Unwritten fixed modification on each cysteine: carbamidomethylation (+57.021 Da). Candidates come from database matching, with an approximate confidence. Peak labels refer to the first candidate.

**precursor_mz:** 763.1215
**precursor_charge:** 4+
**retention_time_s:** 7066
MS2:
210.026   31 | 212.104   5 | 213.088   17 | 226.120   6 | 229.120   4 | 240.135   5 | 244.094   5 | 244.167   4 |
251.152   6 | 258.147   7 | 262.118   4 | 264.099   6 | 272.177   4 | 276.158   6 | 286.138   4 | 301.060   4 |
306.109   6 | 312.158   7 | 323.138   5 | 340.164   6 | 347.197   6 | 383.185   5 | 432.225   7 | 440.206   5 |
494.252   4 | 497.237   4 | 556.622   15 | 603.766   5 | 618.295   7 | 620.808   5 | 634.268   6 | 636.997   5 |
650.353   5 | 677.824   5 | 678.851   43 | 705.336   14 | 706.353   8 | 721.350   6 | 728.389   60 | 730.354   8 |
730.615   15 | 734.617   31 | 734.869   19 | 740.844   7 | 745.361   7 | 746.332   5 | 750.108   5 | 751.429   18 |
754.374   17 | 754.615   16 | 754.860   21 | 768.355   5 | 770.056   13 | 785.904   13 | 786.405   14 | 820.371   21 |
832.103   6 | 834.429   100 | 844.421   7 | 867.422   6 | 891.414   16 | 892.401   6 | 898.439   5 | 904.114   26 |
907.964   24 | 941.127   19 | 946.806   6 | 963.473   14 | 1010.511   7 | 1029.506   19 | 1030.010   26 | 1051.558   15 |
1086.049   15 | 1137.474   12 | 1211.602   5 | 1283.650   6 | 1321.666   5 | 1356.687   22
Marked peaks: y15^2 (834.429) | y13^2 (728.389) | y12^2 (678.851) | y26^4 (734.617) | y18^2 isotope (1030.010) | y24^3 (904.114) | y16^2 (907.964) | y12 (1356.687) | y18^2 (1029.506) | y26^4 isotope (734.869) | internal PD (213.088) | y15^3 (556.622) | y19^2 (1086.049) | y17-NH3^2 (963.473) | y14^2 isotope (786.405) | y20^3 (770.056) | y14^2 (785.904) | internal PDV (312.158) | y2-H2O (258.147) | b11^2 (618.295) | internal HL (251.152) | y2 (276.158) | internal PQ (226.120) | y25^3 (946.806) | b3 (340.164) | y3 (347.197) | internal DQ (244.094) | b2 (212.104) | b3-NH3 (323.138) | internal PAA (240.135) | b8^2 (440.206) | internal LD (229.120)
ID: NPQSESVHLDQFPDVPAAWRDEALAEK (90%)
Modifications: none
Chemical formula: C134H201N37O45
Intensity explained: 58%
Cleavages seen: 13 of 26
Residues whose order the peaks leave open: S4-V7, D10-Q11, P16-L24, E26-K27

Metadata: Peptides were generated by digestion with trypsin. These spectra were measured on Q Exactive.